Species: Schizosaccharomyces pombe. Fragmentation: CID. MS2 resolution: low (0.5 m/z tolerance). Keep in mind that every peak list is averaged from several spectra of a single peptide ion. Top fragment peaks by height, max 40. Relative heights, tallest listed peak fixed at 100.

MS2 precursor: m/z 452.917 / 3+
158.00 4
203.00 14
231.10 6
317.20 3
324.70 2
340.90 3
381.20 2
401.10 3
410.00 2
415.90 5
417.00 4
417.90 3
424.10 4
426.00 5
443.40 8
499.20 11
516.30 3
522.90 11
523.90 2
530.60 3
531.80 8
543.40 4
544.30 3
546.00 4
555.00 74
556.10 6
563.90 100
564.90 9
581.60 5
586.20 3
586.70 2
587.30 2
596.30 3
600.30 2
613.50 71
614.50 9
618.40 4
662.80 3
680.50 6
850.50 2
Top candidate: MVEM[+15.9949]GIHILGIK
Certainty: 98%
Elemental formula: C60H105N15O16S2
Taxon: Schizosaccharomyces pombe
What each peak is: a2 at 203.00 | b2 at 231.10 | y3 at 317.20 | y6(2+) at 340.90 | y8(2+) at 426.00 | y9(2+) at 499.20 | y5 at 543.40 | y10-H2O(2+) at 555.00 | y10(2+) at 563.90 | y11(2+) at 613.50 | y6 at 680.50 | y8 at 850.50